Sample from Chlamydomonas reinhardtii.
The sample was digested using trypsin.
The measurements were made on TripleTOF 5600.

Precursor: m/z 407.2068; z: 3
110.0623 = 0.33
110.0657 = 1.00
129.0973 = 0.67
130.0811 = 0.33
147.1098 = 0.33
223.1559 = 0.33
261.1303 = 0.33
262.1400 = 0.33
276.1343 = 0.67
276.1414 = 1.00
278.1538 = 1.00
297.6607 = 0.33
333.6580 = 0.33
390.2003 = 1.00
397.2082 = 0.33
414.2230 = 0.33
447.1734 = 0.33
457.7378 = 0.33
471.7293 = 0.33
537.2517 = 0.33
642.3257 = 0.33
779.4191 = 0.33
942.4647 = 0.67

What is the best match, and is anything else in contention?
{"HLYHDLYMK": "fairly confident"}

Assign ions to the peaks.
276.1414 b4 2+ | 278.1538 y2 | 390.2003 b6 2+ | 942.4647 b7 | 223.1559 a2 | 261.1303 y2-NH3 | 333.6580 b5 2+ | 414.2230 b3 | 471.7293 b7 2+ | 537.2517 b8 2+

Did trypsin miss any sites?
None present.